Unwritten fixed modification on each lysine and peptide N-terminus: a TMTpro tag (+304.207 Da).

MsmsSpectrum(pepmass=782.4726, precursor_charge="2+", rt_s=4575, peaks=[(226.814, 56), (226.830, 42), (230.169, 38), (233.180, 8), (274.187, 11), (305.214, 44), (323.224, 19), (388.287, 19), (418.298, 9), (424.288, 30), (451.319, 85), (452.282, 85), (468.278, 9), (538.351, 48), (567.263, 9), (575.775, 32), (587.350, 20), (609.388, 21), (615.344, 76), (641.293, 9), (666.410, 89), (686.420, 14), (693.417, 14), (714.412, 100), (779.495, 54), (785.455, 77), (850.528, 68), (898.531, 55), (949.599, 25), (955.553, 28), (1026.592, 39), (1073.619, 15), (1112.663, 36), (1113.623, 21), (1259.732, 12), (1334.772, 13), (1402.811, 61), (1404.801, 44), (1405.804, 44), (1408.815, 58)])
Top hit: FYVALGASK (prob. 99%)
PTMs: only the fixed ones
Elemental formula: C62[13C]14H120N12[15N]4O18
Calculated monoisotopic mass: 1562.9318 Da
Error: -0.7 ppm
Bonds covered: 8 of 8
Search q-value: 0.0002
From protein: histidine kinase (Bd0216, Q6MR81)
Protein positions: 269-277
Species: Bdellovibrio bacteriovorus
Stretches of unproven order: none
Peak annotations: y1 +K 451.319, y2 +S 538.351, y3 +A 609.388, y4 +G 666.410, y5 +L 779.495, y6 +A 850.528, y7 +V 949.599, y8 +Y 1112.663, b1 +F 452.282, b2 +Y 615.344, b3 +V 714.412, b4 +A 785.455, b5 +L 898.531, b6 +G 955.553, b7 +A 1026.592, b8 +S 1113.623, a1 424.288, a2 587.350, a3 686.420, cleaved tag 305.214

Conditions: Source organism: Bdellovibrio bacteriovorus HD100. Conditions of this sample: strain: HD100 and K-12 MG1655; material: cell pellet; genotype: wild type; medium: Ca/HEPES buffer. Cleavage enzyme: trypsin. Instrument of acquisition: Orbitrap Fusion Lumos.